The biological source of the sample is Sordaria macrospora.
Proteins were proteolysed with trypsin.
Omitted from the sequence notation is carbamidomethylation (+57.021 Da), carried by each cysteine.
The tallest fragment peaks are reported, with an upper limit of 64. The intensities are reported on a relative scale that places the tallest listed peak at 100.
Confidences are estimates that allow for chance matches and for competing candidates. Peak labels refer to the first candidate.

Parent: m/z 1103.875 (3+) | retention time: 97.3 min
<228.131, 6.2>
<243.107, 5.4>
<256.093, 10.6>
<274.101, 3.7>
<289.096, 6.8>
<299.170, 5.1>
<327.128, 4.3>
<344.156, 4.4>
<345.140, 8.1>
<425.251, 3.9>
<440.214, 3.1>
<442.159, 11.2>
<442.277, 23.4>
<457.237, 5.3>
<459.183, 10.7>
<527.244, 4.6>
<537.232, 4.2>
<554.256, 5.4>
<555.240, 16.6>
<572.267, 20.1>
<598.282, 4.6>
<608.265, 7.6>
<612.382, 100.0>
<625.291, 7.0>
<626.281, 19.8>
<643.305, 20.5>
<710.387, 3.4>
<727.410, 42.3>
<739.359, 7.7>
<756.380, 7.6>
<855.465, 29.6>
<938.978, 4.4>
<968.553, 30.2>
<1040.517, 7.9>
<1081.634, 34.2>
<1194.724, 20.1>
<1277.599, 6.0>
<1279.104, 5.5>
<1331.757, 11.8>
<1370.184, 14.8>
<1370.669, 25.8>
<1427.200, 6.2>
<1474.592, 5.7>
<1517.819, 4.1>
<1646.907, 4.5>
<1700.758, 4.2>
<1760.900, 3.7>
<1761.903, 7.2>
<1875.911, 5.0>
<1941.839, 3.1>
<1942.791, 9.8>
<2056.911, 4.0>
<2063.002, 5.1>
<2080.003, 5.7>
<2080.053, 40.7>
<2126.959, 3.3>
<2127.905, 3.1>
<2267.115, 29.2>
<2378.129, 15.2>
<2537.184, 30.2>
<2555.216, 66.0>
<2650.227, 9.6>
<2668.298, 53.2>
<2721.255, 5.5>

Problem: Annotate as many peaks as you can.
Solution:
y4 442.277
y6 +GL 612.382
y7 +N[+0.9840] 727.410
y8 +Q 855.465
y9 +L 968.553
y10 +L 1081.634
y11 +L 1194.724
y19 2080.053
y19 2+ 1040.517
y22 2+ +CQW 1277.599
b3 +DTG 274.101
b4 +A 345.140
b5 +N 459.183
b6 +L 572.267
b7 +A 643.305
b8 +I 756.380
y4-NH3 425.251
y7-NH3 710.387
y19-NH3 2063.002
y22-NH3 2537.184
b3-H2O 256.093
b4-H2O 327.128
b5-NH3 442.159
b6-H2O 554.256
b6-NH3 555.240
b7-H2O 625.291
b7-NH3 626.281
b8-NH3 739.359
GAN internal 243.107
CQ internal 289.096
ANL internal 299.170
TGAN internal 344.156

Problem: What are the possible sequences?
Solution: DTGANLAICQWGFDDEANHLLLQN[+0.9840]GLPAVR (confidence 99%)

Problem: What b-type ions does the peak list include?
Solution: b3, b4, b5, b6, b7 and b8.